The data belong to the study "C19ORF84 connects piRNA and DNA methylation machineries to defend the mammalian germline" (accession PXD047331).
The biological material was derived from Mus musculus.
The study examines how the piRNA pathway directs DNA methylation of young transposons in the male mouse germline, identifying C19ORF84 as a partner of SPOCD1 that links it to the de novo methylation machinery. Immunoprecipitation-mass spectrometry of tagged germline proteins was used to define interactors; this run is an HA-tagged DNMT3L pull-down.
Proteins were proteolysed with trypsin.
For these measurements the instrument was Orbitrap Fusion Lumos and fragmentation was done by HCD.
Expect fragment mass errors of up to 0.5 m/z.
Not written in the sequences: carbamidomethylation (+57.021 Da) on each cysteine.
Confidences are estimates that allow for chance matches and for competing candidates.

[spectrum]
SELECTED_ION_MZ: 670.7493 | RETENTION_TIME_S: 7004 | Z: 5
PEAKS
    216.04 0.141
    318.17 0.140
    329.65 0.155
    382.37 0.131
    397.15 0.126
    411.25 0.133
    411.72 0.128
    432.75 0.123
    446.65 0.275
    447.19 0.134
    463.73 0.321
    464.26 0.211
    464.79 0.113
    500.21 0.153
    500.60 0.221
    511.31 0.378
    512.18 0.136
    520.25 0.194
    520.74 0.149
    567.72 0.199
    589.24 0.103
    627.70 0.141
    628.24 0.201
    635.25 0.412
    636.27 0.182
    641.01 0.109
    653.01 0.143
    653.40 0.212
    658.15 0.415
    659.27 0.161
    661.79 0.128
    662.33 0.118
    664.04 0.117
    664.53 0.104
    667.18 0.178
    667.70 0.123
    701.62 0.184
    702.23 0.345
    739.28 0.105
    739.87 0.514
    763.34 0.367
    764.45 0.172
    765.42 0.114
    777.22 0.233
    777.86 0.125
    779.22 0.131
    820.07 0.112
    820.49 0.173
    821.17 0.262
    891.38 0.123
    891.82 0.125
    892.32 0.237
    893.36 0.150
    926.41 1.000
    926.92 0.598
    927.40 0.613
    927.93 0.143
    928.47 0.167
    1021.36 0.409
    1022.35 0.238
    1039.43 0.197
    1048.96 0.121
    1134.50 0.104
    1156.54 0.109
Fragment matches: 926.41 -> y8, 926.92 -> b16++, 658.15 -> b5, 635.25 -> y5, 1021.36 -> b8, 511.31 -> b8++, 763.34 -> y7, 463.73 -> y8++, 446.65 -> b7++, 1022.35 -> b8 13C, 892.32 -> b7, 567.72 -> b9++, 1039.43 -> y9 or b18-H2O++, 520.25 -> y4-H2O or y9++, 636.27 -> y5 13C, 667.18 -> p-H2O^5, 764.45 -> y7 13C, 659.27 -> b5 13C, 329.65 -> b5++, 893.36 -> b7 13C, 627.70 -> y11++, 318.17 -> y5++, 411.25 -> b6++, 382.37 -> y7++, 891.82 -> y16++, 1048.96 -> b18++, 1134.50 -> b9
Call: FERPQYAEILLAHPDAPM[Oxidation]SQIYGAPHLLR, 99%
PTMs: oxidation on M18 | Molecular formula: C153H233N41O42S | Monoisotopic mass: 3348.7078 Da | Precursor error: +0.7 ppm | Share of listed intensity explained: 53% | Cleavages seen: 11 of 28 | Protein's organism: Mus musculus | Precursor neutral mass: 3348.710 Da